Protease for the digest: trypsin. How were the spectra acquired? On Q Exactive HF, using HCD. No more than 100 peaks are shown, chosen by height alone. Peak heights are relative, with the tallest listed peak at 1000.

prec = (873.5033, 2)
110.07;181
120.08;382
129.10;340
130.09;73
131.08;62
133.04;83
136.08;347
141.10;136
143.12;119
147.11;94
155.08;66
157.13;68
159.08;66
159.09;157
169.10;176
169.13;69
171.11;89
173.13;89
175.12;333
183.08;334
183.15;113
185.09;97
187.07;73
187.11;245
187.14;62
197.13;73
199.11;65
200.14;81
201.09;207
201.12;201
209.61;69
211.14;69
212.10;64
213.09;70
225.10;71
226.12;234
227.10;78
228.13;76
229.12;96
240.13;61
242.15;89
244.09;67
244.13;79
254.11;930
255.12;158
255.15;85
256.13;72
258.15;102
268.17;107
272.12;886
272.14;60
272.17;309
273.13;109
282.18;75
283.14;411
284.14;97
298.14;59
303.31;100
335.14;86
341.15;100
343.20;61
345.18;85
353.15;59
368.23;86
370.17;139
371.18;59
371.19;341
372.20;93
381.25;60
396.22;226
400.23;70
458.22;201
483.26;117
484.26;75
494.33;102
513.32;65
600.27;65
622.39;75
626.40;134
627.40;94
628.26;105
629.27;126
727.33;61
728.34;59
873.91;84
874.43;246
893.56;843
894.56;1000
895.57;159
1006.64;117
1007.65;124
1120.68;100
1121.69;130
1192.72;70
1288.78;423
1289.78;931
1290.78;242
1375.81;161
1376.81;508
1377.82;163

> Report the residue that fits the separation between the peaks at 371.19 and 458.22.
Measured gap 87.03 versus residue mass 87.03: a match to serine (S).

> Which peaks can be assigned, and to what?
y1 at 175.12, b2-H2O at 183.08, b2 at 201.09, int SAV-H2O at 240.13, a3 at 244.13, b3-H2O at 254.11, b3-H2O isotope at 255.12, y2-NH3 at 255.15, int SPA at 256.13, int SAV at 258.15, int PAV at 268.17, b3 at 272.12, y2 at 272.17, b3 isotope at 273.13, int LPA at 282.18, int PAN at 283.14, int PAN isotope at 284.14, a4 at 343.20, int SAVS at 345.18, int SPAN at 370.17, int SPAN isotope at 371.18, b4 at 371.19, b4 isotope at 372.20, int LPAV at 381.25, int PANL at 396.22, y3 at 400.23, b5 at 458.22, int PAVLL at 494.33, y4 at 513.32, int PAVLLQ at 622.39, y5 at 626.40, y5 isotope at 627.40, y8 at 893.56, y9 at 1006.64, y9 isotope at 1007.65, y10 at 1120.68, y10 isotope at 1121.69, y12 at 1288.78, y13 at 1375.81

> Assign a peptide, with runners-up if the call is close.
[Acetyl]-ASAVSPANLPAVLLQPR
Posterior probability: 0.99